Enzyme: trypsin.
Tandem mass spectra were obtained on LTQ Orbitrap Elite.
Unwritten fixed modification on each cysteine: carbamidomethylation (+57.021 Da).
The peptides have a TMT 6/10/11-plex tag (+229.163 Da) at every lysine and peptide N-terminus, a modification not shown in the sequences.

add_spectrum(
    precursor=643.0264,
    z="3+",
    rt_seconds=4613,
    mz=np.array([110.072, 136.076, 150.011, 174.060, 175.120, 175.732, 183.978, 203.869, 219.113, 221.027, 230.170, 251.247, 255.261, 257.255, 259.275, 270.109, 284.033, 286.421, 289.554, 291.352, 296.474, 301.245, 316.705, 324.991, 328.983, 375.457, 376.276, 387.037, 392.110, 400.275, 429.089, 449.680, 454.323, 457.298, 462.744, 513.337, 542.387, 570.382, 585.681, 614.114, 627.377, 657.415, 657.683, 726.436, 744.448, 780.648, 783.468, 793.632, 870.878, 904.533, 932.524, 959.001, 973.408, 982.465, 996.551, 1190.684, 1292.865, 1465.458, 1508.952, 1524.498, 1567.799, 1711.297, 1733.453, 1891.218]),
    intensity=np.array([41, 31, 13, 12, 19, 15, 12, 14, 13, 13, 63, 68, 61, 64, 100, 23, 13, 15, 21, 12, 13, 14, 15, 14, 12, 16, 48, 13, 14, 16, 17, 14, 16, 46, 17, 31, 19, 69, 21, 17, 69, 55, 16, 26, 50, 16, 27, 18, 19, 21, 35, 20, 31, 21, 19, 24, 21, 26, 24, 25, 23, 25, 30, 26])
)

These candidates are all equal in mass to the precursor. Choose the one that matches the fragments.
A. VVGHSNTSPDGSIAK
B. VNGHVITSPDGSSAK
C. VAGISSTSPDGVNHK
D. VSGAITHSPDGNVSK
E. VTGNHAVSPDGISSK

C, sequence VAGISSTSPDGVNHK.

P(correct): 0.99
Fragment annotation: 110.072: H immonium; 230.170: tag ion; 270.109: internal PDG; 301.245: a1; 376.276: y1; 400.275: b2; 457.298: b3; 513.337: y2; 542.387: a4; 570.382: b4; 627.377: y3; 657.415: b5; 744.448: b6; 783.468: y5; 904.533: a8; 932.524: b8